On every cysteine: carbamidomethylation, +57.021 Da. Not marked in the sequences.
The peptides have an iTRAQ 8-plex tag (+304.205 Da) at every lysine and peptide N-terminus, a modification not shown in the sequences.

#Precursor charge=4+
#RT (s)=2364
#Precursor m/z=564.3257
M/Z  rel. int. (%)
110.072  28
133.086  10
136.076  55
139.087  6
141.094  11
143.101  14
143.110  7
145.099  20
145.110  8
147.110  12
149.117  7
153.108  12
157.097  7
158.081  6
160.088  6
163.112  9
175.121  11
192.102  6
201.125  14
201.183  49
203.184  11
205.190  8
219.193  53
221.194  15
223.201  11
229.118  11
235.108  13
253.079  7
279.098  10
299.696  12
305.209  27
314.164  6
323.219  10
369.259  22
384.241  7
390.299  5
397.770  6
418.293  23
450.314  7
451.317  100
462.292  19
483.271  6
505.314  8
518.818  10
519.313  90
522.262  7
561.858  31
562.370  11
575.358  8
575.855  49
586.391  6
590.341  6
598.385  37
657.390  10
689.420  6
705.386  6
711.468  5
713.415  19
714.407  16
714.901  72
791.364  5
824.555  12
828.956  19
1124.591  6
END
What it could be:
  KGENIYDLDFK | 99%
Calculated mass: 2253.2773 Da
Precursor mass error: -1.6 ppm
Backbone bonds with an ion: 10 of 10
Stretches of unproven order: none
Identified fragments: imm. Y (136.076); int. DL-CO (201.125); int. DL (229.118); int. YD (279.098); y2^2+ (299.696); b1^2+ (369.259); b2^2+ (397.770); y1 (451.317); b3^2+ (462.292); b4^2+ (519.313); b5^2+ (575.855); y2 (598.385); b6^2+ (657.390); y3 (713.415); b7^2+ (714.901); b9^2+ (828.956)

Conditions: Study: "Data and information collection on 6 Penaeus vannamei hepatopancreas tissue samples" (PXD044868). The material is from Penaeus vannamei. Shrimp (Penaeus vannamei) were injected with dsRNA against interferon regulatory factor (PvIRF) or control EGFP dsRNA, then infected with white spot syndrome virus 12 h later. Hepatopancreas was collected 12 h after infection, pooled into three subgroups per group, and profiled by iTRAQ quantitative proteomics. Digestion: trypsin. MS used: Q Exactive HF.